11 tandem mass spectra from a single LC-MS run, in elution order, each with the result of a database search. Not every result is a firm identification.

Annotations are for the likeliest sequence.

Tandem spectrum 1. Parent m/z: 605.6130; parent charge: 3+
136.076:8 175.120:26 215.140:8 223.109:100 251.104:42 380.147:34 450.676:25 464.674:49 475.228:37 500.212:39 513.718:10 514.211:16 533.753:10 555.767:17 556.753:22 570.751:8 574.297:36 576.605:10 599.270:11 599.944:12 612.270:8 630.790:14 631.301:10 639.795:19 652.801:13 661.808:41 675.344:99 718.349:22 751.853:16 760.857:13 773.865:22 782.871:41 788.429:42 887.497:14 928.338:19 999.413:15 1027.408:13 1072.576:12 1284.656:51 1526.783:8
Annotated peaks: -
Ranking: unknown
Observed mass: 1813.817 Da

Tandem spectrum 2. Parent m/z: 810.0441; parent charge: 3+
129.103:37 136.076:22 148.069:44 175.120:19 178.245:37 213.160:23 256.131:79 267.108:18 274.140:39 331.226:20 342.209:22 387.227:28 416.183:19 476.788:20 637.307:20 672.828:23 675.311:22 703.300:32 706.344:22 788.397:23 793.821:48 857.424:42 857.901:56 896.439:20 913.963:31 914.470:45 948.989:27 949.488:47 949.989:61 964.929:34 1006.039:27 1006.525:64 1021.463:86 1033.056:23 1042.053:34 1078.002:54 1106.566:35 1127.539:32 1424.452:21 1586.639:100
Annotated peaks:
| m/z | ion |
|---|---|
| 1586.639 | y(13) |
| 1021.463 | y(17)++ |
| 256.131 | b(3)-H2O |
| 1078.002 | y(18)++ |
| 793.821 | y(13)++ |
| 274.140 | b(3) |
| 129.103 | y(1)-H2O |
| 964.929 | y(16)++ |
| 1127.539 | y(19)++ |
| 387.227 | b(4) |
| 706.344 | y(6) |
Ranking:
1. SSVILDVKPWDDETDLGEMEK with a sodium ion in place of a proton (+21.982 Da) (unlocalised) | 40%
Observed mass: 2427.110 Da

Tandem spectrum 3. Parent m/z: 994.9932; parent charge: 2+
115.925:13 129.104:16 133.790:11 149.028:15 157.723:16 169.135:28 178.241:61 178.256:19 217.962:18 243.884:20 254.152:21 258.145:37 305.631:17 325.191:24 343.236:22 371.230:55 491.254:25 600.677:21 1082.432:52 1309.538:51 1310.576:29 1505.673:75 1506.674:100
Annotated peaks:
| m/z | ion |
|---|---|
| 1506.674 | y(15) 13C |
| 1505.673 | y(15) |
| 371.230 | b(4) |
| 1082.432 | y(10) |
| 1309.538 | y(13) |
| 258.145 | y(3)-NH3 |
| 491.254 | y(5) |
| 325.191 | internal-PVGA |
| 343.236 | a(4) |
| 254.152 | internal-PVG |
Ranking:
1. ISLGLPVGAVMNC(+57.02)ADN(+0.98)TGAK | 70%
2. ISLGLPVGAVMN(+0.98)C(+57.02)ADNTGAK | 15%
The doubt is over which residue is modified.
Observed mass: 1987.972 Da

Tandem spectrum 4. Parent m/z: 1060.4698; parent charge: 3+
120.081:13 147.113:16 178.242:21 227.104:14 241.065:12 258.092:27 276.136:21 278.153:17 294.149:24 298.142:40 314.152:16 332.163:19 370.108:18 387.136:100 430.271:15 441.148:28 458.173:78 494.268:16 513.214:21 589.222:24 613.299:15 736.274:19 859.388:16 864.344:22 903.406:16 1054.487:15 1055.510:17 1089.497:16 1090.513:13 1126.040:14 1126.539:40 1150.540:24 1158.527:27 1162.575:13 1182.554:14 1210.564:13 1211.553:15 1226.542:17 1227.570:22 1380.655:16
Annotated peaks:
| m/z | ion |
|---|---|
| 387.136 | b(3) |
| 458.173 | b(4) |
| 1126.539 | y(21)-CH4SO++ |
| 298.142 | internal-PEA |
| 258.092 | b(2) |
| 1158.527 | y(21)++ |
| 294.149 | y(2) |
| 589.222 | b(5) |
| 864.344 | b(7) |
| 276.136 | internal-FQ |
| 736.274 | b(6) |
| 332.163 | internal-PSF |
| 1226.542 | y(10) |
| 859.388 | y(7) |
| 1089.497 | y(9) |
| 147.113 | y(1) |
| 314.152 | internal-PSF-H2O |
| 494.268 | y(4) |
| 1054.487 | prec-H2O+++ |
| 430.271 | y(4)-CH4SO |
| 227.104 | internal-PE |
| 120.081 | Imm-F |
Ranking:
1. C(+57.02)PEAMFQPSFLGMESAGIHETSYN(+0.98)SIM(+15.99)K | 85%
Monoisotopic mass: 3178.3756 Da
Precursor mass error: +3.8 ppm
Protein's organism: Caenorhabditis elegans
Observed mass: 3178.388 Da

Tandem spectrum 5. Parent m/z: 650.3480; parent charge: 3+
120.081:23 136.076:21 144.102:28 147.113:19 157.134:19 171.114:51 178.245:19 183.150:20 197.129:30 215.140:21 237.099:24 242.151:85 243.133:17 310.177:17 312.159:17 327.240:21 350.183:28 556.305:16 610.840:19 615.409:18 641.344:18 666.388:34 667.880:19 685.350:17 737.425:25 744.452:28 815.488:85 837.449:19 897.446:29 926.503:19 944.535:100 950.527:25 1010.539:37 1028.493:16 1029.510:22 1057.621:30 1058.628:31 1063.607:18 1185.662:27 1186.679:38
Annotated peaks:
| m/z | ion |
|---|---|
| 1010.539 | y(9) |
| 666.388 | y(6) |
| 897.446 | y(8) |
| 737.425 | y(7) |
| 136.076 | Imm-Y |
| 610.840 | y(11)++ |
| 147.113 | y(1) |
| 310.177 | y(2) |
Ranking:
1. DTNLAAAAPILC(+57.02)AGVTVYK picked at isotope +1 | 90%
Monoisotopic mass: 1947.0135 Da
Protein's organism: Caenorhabditis elegans
Observed mass: 1948.022 Da (M+1 peak)

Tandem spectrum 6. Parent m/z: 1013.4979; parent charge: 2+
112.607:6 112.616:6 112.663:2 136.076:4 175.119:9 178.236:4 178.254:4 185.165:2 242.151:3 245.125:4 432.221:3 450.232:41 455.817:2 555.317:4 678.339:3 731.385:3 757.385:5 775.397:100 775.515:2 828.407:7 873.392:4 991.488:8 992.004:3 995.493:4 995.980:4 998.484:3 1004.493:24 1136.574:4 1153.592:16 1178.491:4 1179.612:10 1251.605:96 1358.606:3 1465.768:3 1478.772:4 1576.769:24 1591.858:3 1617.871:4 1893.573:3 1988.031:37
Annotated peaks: -
Ranking: unknown
Observed mass: 2024.981 Da

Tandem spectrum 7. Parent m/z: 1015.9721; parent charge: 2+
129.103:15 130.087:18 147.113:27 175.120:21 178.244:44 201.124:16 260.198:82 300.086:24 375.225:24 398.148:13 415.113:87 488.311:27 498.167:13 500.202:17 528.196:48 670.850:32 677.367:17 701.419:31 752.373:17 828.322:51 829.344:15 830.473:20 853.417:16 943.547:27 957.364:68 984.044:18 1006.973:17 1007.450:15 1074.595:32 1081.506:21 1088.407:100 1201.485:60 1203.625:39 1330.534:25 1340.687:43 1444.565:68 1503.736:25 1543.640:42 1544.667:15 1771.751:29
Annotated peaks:
| m/z | ion |
|---|---|
| 1088.407 | b(9) |
| 260.198 | y(2) |
| 957.364 | b(8) |
| 1444.565 | b(13) |
| 1201.485 | b(10) |
| 828.322 | b(7) |
| 1543.640 | b(14) |
| 1203.625 | y(11) |
| 1074.595 | y(10) |
| 701.419 | y(7) |
| 1771.751 | b(16) |
| 943.547 | y(9) |
| 147.113 | y(1) |
| 488.311 | y(4) |
| 1330.534 | b(11) |
| 375.225 | y(3) |
| 830.473 | y(8) |
| 130.087 | y(1)-NH3 |
| 1006.973 | prec-H2O++ |
| 129.103 | y(1)-H2O |
| 1007.450 | prec-NH3++ |
Ranking:
1. EGN(-17.03)DLYH(+15.99)EMIEGGVIDLK | 40%
Observed mass: 2029.930 Da

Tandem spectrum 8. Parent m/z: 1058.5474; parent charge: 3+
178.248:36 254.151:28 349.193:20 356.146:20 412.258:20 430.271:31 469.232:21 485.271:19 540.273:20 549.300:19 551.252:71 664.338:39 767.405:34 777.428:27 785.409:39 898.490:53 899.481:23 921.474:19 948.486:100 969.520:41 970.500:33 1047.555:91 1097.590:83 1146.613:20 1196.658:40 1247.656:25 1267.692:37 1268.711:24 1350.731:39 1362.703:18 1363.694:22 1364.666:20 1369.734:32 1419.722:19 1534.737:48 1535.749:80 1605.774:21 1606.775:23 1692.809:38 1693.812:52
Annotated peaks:
| m/z | ion |
|---|---|
| 948.486 | y(9) |
| 1047.555 | y(10) |
| 1097.590 | b(10) |
| 1535.749 | y(15) 13C |
| 551.252 | y(5) |
| 898.490 | b(8) |
| 1693.812 | y(17) 13C |
| 1534.737 | y(15) |
| 969.520 | b(9) |
| 1196.658 | b(11) |
| 785.409 | b(7) |
| 664.338 | y(6) |
| 1350.731 | b(13)-H2O |
| 1692.809 | y(17) |
| 1267.692 | b(12) |
| 767.405 | b(7)-H2O |
| 430.271 | b(4) |
| 777.428 | y(7) |
| 1247.656 | y(12) |
| 1606.775 | y(16) 13C |
| 1363.694 | y(27)-H2O++ |
| 1605.774 | y(16) |
| 469.232 | internal-PEEI |
| 540.273 | internal-PEEIA |
| 349.193 | y(3) |
| 356.146 | internal-PEE |
| 412.258 | b(4)-H2O |
| 1146.613 | y(11) |
| 1419.722 | y(14) |
| 549.300 | b(10)++ |
| 485.271 | b(9)++ |
| 1362.703 | y(13) |
Ranking:
1. KVTTPEEIAQVATISAN(+0.98)GDTVVGNLISDAMK | 90%
Monoisotopic mass: 3172.6173 Da
Precursor mass error: +1.0 ppm
Protein's organism: Caenorhabditis elegans
Observed mass: 3172.620 Da

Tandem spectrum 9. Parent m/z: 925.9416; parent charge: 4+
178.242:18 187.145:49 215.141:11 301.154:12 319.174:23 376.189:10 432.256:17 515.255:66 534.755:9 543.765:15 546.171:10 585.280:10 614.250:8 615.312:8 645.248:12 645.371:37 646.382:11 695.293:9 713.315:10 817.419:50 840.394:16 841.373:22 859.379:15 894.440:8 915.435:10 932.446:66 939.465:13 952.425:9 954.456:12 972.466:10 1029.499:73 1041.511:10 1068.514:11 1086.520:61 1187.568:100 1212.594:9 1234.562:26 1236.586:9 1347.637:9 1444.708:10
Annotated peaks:
| m/z | ion |
|---|---|
| 1187.568 | y(12) |
| 1029.499 | y(10) |
| 932.446 | y(9) |
| 515.255 | y(10)++ |
| 1086.520 | y(11) |
| 817.419 | y(8) |
| 187.145 | a(2) |
| 645.371 | y(6) |
| 1234.562 | b(11) |
| 319.174 | y(3) |
| 841.373 | b(8)-H2O |
| 432.256 | y(4) |
| 859.379 | b(8) |
| 543.765 | y(11)++ |
| 954.456 | b(9)-H2O |
| 215.141 | b(2) |
| 1068.514 | y(11)-H2O |
| 585.280 | y(12)-H2O++ |
| 972.466 | b(9) |
| 376.189 | internal-LFD |
| 534.755 | y(11)-H2O++ |
| 1347.637 | b(12) |
Ranking:
1. TLGDDEEVLFDLVEGKNGPEAANVTGPN(+0.98)GDNVIGSR picked at isotope +1 | 90%
Monoisotopic mass: 3698.7548 Da
Protein's organism: Caenorhabditis elegans
Observed mass: 3699.737 Da (M+1 peak)

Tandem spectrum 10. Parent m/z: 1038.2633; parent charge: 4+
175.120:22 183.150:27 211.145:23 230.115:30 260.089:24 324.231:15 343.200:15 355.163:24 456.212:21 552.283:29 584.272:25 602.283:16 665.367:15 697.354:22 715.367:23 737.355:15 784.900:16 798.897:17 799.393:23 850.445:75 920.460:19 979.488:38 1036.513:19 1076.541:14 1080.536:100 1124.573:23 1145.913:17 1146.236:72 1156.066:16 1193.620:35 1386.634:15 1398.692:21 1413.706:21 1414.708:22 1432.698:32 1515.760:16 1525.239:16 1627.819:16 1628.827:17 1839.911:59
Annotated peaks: -
Ranking: no confident match
Observed mass: 4149.024 Da

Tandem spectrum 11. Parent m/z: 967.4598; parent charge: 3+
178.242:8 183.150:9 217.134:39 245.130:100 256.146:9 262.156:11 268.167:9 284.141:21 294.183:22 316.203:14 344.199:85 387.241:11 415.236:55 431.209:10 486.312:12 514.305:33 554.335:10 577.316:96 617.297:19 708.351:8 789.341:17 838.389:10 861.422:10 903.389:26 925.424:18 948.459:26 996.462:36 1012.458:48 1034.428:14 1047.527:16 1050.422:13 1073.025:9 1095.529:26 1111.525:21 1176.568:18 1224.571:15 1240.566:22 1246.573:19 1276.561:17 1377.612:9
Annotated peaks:
| m/z | ion |
|---|---|
| 577.316 | y(4) |
| 344.199 | internal-VPF |
| 415.236 | b(4) |
| 1012.458 | y(8) |
| 514.305 | b(5) |
| 948.459 | y(8)-CH4SO |
| 1240.566 | y(10) |
| 294.183 | y(2) |
| 1111.525 | y(9) |
| 1176.568 | y(10)-CH4SO |
| 925.424 | y(7) |
| 1047.527 | y(9)-CH4SO |
| 486.312 | a(5) |
| 387.241 | a(4) |
| 838.389 | y(6) |
| 554.335 | internal-PFVPI |
| 431.209 | internal-PWF |
| 268.167 | b(3) |
Ranking:
1. AVPFVPISGFNGDN(+0.98)MLEVSSNM(+15.99)PWFK | 75%
2. AVPFVPISGFN(+0.98)GDNM(+15.99)LEVSSNMPWFK | 10%
The doubt is over which residue is modified.
Protein's organism: Caenorhabditis elegans
Observed mass: 2899.358 Da

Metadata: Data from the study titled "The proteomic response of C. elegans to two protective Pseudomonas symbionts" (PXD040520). This one is from Caenorhabditis elegans. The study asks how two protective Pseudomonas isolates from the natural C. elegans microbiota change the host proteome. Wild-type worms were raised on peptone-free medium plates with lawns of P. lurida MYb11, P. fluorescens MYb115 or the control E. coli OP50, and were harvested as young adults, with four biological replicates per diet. Digestion enzyme: trypsin. Fragmentation: HCD; instrument: Orbitrap Fusion Lumos.